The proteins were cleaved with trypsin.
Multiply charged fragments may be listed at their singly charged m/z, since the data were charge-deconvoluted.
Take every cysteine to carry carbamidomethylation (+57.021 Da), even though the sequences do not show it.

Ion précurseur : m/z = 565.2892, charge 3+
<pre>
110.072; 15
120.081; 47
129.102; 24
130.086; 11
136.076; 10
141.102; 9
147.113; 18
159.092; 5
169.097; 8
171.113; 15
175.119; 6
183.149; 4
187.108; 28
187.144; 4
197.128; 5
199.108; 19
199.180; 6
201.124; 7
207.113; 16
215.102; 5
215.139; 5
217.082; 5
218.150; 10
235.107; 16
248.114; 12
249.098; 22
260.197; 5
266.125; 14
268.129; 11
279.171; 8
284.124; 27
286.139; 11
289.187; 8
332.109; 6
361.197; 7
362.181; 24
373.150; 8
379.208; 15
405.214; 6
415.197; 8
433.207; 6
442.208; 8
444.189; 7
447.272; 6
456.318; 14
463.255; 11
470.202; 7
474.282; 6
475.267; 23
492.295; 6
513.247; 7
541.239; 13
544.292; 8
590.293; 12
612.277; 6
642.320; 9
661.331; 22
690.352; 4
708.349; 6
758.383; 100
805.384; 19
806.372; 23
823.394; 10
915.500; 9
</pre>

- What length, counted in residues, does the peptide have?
  The peptide is 15 residues long.

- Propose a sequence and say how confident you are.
  QHLLSEDLPADWAAK (99%)

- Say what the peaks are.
  m/z 110.072: Imm-H
m/z 129.102: y(1)-H2O
m/z 130.086: y(1)-NH3
m/z 141.102: int. PA-CO
m/z 147.113: y(1)
m/z 159.092: Imm-W
m/z 169.097: int. PA
m/z 201.124: y(2)-NH3
m/z 217.082: int. SE
m/z 218.150: y(2)
m/z 248.114: b(2)-H2O
m/z 249.098: b(2)-NH3
m/z 266.125: b(2)
m/z 284.124: int. PAD
m/z 289.187: y(3)
m/z 332.109: int. SED
m/z 361.197: b(3)-H2O
m/z 362.181: b(3)-NH3
m/z 373.150: int. ADW
m/z 379.208: b(3)
m/z 444.189: int. ADWA
m/z 470.202: int. PADW
m/z 474.282: b(4)-H2O
m/z 475.267: y(4)
m/z 492.295: b(4)
m/z 541.239: int. PADWA
m/z 590.293: y(5)
m/z 612.277: int. PADWAA
m/z 661.331: y(6)
m/z 690.352: b(6)-H2O
m/z 758.383: y(7)
m/z 805.384: b(7)-H2O
m/z 806.372: b(7)-NH3
m/z 823.394: b(7)

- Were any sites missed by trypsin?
  No missed cleavages.

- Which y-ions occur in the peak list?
  y1, y2, y3, y4, y5, y6 and y7.